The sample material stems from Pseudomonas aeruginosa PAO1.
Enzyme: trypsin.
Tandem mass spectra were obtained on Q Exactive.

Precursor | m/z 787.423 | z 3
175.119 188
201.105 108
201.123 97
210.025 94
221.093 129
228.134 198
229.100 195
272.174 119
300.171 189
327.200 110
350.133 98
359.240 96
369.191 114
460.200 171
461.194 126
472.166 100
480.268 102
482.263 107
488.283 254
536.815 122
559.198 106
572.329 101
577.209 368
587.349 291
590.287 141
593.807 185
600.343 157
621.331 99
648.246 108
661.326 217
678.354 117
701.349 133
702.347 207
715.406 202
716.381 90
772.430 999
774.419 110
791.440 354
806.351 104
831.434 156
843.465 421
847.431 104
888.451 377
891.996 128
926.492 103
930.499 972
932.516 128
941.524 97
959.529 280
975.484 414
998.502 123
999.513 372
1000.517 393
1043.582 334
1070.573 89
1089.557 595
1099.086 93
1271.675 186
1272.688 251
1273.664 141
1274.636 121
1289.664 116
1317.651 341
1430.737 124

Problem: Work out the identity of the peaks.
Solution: 175.119 [y1] | 590.287 [y5] | 661.326 [y6] | 831.434 [y8] | 888.451 [y9] | 975.484 [y10] | 678.354 [b6] | 791.440 [b7] | 959.529 [b9] | 480.268 [b9++] | 536.815 [b10++] | 572.329 [b11++] | 1272.688 [b12] | 941.524 [b9-H2O] | 228.134 [internal GGL] | 482.263 [internal PAIAE]

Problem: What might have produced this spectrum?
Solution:
  AVHEQLLPAIAELSGGLAEQSAR - confident, 99%
Another precursor seems to contribute: YGEEVLRIEPMLSAGQVEALR, 3+, precursor 787.42. Ions: 221.093 [b2] | 350.133 [b3] | 359.240 [y3] | 488.283 [y4] | 587.349 [y5] | 715.406 [y6] | 772.430 [y7] | 843.465 [y8] | 847.431 [b7] | 930.499 [y9] | 1043.582 [y10] | 1089.557 [b9] | 1271.675 [y12] | 1317.651 [b11] | 1430.737 [b12]